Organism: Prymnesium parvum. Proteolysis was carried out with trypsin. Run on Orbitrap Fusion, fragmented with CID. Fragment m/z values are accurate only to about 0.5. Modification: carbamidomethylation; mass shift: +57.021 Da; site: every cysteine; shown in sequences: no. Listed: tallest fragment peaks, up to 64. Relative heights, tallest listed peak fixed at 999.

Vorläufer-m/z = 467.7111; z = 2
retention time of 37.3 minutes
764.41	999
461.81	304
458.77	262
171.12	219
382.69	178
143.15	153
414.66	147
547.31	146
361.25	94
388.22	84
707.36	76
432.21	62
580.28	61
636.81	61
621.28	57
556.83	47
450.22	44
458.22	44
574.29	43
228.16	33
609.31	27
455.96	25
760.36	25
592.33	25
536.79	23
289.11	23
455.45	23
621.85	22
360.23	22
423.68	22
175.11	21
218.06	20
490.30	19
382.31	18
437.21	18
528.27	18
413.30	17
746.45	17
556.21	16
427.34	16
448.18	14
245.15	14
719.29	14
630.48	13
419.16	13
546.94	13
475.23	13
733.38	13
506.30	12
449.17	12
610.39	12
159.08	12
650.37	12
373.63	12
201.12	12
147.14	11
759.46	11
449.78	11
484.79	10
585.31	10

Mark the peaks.
143.15: a2, 171.12: b2, 175.11: y1, 228.16: b3, 360.23: a4, 361.25: y2, 382.69: y6(2+), 388.22: b4, 432.21: y7(2+), 458.77: p-18(2+), 547.31: y4, 574.29: b6, 707.36: y5, 760.36: b7, 764.41: y6

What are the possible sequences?
  AVGCGEWR - firm, 99%